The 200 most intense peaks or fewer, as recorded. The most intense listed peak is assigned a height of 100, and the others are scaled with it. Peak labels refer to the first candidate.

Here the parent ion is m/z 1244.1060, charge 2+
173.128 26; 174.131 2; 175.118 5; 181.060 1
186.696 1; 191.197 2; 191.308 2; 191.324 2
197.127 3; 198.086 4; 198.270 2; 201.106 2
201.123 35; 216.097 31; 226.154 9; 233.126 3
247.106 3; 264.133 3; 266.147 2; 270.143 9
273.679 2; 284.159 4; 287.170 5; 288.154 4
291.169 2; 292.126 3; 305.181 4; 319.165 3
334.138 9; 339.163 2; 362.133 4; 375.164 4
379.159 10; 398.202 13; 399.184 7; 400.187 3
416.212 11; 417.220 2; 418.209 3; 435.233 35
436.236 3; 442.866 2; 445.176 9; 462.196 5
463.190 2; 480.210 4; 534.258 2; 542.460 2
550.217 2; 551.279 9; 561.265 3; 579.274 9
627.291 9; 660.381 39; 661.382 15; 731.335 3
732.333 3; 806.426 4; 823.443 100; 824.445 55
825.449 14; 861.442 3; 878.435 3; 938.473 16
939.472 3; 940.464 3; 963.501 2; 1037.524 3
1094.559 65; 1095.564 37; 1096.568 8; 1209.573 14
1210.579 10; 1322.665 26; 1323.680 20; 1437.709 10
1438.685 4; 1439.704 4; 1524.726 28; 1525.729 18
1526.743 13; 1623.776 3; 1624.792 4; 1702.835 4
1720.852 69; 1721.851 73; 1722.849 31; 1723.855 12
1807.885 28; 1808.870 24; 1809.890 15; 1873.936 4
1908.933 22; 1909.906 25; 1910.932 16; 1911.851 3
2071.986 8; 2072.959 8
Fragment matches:
| m/z | ion |
|---|---|
| 175.118 | y1 |
| 435.233 | y3 |
| 660.381 | y5 |
| 823.443 | y6 |
| 938.473 | y7 |
| 1037.524 | y8 |
| 1094.559 | y9 |
| 1209.573 | y10 |
| 1322.665 | y11 |
| 1437.709 | y12 |
| 1524.726 | y13 |
| 1623.776 | y14 |
| 1720.852 | y15 |
| 1807.885 | y16 |
| 1908.933 | y17 |
| 2071.986 | y18 |
| 201.123 | b2 |
| 288.154 | b3 |
| 416.212 | b4 |
| 579.274 | b5 |
| 417.220 | y3-H2O |
| 418.209 | y3-NH3 |
| 806.426 | y6-NH3 |
| 1702.835 | y15-H2O |
| 270.143 | b3-H2O |
| 398.202 | b4-H2O |
| 399.184 | b4-NH3 |
| 561.265 | b5-H2O |
| 173.128 | a2 |
| 551.279 | a5 |
| 197.127 | int. PV |
| 198.086 | int. SQ-H2O |
| 216.097 | int. SQ |
| 226.154 | int. PK |
| 264.133 | int. QY-CO |
| 266.147 | int. SPV-H2O |
| 284.159 | int. SPV |
| 292.126 | int. QY |
| 379.159 | int. SQY |
| 480.210 | int. SQYT |
| 174.131 | a2+i |
| 400.187 | b4-NH3+i |
| 436.236 | y3+i |
| 661.382 | y5+i |
| 824.445 | y6+i |
| 825.449 | y6+2i |
| 939.472 | y7+i |
| 1095.564 | y9+i |
| 1096.568 | y9+2i |
| 1210.579 | y10+i |
| 1525.729 | y13+i |
| 1526.743 | y13+2i |
| 1624.792 | y14+i |
| 1721.851 | y15+i |
| 1722.849 | y15+2i |
| 1723.855 | y15+3i |
Best match: SLSQYTSPVSDLDGVDYPKPYR
Certainty: near certain, 99%
PTMs: none | Formula: C111H167N27O38 | Matched intensity: 81% | Bonds covered: 18 of 21 | Peptide ends: one end was not made by the enzyme

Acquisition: Protease for the digest: trypsin. Peptide fragmentation: HCD.